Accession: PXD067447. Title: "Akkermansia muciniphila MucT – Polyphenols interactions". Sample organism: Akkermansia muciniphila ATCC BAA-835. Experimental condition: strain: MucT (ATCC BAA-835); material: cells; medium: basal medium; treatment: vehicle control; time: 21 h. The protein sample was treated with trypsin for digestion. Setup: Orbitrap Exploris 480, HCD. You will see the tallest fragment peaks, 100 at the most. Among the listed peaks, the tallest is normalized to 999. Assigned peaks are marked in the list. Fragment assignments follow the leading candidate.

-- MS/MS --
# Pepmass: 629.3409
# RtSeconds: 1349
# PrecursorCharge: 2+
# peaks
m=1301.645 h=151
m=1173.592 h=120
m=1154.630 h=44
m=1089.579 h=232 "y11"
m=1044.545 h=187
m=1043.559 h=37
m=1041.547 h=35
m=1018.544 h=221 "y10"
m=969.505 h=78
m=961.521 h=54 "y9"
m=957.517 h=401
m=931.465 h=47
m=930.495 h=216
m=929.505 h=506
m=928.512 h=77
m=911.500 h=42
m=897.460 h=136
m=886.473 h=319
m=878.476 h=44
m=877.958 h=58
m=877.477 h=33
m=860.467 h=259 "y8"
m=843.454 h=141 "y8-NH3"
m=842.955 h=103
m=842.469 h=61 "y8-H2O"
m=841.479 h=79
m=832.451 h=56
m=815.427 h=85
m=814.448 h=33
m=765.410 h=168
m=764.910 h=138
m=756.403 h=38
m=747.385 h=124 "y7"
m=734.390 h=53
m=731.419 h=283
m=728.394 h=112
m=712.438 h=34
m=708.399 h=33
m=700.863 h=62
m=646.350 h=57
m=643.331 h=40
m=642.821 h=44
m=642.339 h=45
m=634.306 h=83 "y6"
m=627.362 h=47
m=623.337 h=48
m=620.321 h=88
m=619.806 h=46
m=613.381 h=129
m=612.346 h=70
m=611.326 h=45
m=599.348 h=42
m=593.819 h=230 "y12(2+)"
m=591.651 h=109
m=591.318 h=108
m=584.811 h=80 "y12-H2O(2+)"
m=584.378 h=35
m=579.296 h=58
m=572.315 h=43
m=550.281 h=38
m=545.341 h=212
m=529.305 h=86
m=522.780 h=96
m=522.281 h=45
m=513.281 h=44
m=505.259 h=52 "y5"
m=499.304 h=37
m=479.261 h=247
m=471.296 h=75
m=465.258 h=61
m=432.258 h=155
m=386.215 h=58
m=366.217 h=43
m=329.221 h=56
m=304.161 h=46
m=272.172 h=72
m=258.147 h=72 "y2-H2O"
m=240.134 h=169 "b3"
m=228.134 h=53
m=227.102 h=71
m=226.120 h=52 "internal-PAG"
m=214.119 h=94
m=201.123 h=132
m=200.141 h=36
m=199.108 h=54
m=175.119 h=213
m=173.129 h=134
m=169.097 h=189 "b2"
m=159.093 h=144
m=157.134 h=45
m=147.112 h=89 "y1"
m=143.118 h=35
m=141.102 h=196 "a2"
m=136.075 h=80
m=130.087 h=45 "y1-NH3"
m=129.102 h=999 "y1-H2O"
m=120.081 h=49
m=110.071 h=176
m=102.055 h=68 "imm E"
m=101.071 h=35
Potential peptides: {"APAGTLLESAAEK": "99%"}
Mods: none
Elemental formula: C54H92N14O20
Error: +4.8 ppm
From protein: Dihydroorotase, multifunctional complex type (Amuc_0111, B2ULR2)
Neutral mass: 1256.667 Da
Order taken from the database: S9-E12
Probably mixed in: ISGVKVQESPEWLKER/3 at m/z 629.01, with y1 175.119, b2 201.123, y2 304.161, y3 432.258, y4 545.341, b6 584.378, b7 712.438, y5 731.419, b8 841.479, b9 928.512, y7 957.517, y8 1044.545, y9 1173.592, y10 1301.645